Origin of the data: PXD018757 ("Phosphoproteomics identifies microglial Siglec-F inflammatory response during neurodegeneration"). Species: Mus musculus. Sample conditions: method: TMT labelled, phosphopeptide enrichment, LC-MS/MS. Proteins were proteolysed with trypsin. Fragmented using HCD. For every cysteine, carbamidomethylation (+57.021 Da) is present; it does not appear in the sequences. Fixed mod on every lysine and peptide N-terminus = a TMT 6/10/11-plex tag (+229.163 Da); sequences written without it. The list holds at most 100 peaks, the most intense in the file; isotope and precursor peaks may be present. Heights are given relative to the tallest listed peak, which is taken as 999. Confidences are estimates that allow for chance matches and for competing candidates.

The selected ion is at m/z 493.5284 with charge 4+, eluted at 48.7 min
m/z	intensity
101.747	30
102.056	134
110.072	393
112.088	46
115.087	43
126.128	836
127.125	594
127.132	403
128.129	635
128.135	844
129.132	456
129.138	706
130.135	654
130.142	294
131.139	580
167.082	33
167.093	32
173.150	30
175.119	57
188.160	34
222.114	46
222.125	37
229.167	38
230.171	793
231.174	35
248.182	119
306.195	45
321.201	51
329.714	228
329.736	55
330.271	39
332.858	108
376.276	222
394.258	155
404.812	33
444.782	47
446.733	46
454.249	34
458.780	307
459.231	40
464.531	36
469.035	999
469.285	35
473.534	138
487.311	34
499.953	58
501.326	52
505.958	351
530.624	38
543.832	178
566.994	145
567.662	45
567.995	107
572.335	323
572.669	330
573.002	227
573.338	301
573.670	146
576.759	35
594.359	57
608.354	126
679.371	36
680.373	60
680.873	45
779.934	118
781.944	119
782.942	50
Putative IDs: {"AKEELGEGS(ph)RK": 0.99}
Mass error: +2.0 ppm | Intensity explained: 69% | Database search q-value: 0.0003 | Source protein: Trimeric intracellular cation channel type A (Tmem38a, Q3TMP8) | Precursor neutral mass: 1970.084 Da
Annotated peaks: 102.056: immonium E; 112.088: immonium R-NH3; 126.128: reporter ion; 127.125: reporter ion; 127.132: reporter ion; 128.129: reporter ion; 128.135: reporter ion; 129.132: reporter ion; 129.138: reporter ion; 130.135: reporter ion; 130.142: reporter ion; 131.139: reporter ion; 230.171: whole tag; 231.174: whole tag+i; 329.714: y_4-H3PO4^2; 329.736: b_2^2; 376.276: y_1; 394.258: b_3^2; 458.780: b_4^2; 469.035: p-H3PO4^4; 469.285: p-H3PO4^4+i; 543.832: b_6^2; 608.354: b_7^2